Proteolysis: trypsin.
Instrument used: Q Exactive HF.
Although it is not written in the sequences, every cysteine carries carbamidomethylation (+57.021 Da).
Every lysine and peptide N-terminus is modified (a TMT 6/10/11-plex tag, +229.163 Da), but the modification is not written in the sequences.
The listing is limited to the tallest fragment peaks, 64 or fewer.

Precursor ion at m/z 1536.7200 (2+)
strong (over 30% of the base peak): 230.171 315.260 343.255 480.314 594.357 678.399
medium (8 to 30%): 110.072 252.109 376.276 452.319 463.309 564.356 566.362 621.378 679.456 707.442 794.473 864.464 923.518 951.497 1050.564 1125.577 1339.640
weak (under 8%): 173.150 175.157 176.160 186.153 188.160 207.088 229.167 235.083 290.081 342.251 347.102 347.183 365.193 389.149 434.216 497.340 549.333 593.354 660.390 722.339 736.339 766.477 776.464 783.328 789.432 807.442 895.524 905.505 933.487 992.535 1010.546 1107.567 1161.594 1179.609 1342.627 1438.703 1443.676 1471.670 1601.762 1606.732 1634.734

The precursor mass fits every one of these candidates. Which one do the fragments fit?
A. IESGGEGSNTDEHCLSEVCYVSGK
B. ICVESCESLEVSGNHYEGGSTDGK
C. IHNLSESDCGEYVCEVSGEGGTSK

Option C. Matched ions (b and y): 2 for A, 2 for B and 24 for C.

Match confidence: 0.99
Assignments: H immonium 110.07; tag ion 230.17; int. HN 252.11; int. CE 290.08; a1 315.26; b1 343.26; int. CGE 347.10; int. HNL 365.19; y1 376.28; int. VCE 389.15; a2 452.32; y2 463.31; b2 480.31; y3 564.36; a3 566.36; b3 594.36; y4 621.38; y5-18 660.39; y5 678.40; b4 707.44; a5 766.48; b5-18 776.46; y6-18 789.43; b5 794.47; y6 807.44; y7 864.46; a6 895.52; b6-18 905.51; b6 923.52; y8-18 933.49; y8 951.50; b7-18 992.54; b7 1010.55; y9 1050.56; b8-18 1107.57; b8 1125.58; y10-18 1161.59; y10 1179.61; y11 1339.64; b10 1342.63; y12 1438.70; a11 1443.68; b11 1471.67; y13 1601.76; a12 1606.73; b12 1634.73